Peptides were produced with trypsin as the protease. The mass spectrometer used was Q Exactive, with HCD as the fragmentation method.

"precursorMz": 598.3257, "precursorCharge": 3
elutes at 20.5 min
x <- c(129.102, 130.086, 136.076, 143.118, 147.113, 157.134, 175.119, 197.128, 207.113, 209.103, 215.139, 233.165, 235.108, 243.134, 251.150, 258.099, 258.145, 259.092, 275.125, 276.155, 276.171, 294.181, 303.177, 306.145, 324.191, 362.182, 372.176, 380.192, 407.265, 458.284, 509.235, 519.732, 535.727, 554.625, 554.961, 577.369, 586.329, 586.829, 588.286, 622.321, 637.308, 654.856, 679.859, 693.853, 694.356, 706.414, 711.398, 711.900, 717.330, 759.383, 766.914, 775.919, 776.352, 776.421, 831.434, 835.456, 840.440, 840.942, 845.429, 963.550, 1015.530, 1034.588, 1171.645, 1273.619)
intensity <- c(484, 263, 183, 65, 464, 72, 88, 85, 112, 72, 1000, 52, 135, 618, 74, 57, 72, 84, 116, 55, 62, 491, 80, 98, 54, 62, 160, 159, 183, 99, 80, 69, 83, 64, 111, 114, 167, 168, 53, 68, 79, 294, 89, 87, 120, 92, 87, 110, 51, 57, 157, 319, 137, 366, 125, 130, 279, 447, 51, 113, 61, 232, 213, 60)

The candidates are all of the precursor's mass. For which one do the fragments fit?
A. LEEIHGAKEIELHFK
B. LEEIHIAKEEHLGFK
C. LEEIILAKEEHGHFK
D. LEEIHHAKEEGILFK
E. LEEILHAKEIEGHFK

Option: D; peptide: LEEIHHAKEEGILFK.

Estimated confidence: 0.99
Peak assignments: 129.102 y1-H2O | 130.086 y1-NH3 | 147.113 y1 | 209.103 int(HA) | 215.139 a2 | 243.134 b2 | 251.150 int(IH) | 258.145 int(KE) | 259.092 int(EE) | 275.125 int(HH) | 276.171 y2-H2O | 294.181 y2 | 372.176 b3 | 380.192 b6++ | 407.265 y3 | 509.235 int(EEIH) | 577.369 y5 | 586.329 y10++ | 586.829 y10++ isotope | 622.321 b5 | 637.308 b11++ | 654.856 y11++ | 693.853 b12++ | 694.356 b12++ isotope | 706.414 y6 | 711.398 y12++ | 711.900 y12++ isotope | 759.383 b6 | 766.914 y13-H2O++ | 775.919 y13++ | 776.421 y13++ isotope | 831.434 y14-H2O++ | 835.456 y7 | 840.440 y14++ | 840.942 y14++ isotope | 963.550 y8 | 1034.588 y9 | 1171.645 y10 | 1273.619 b11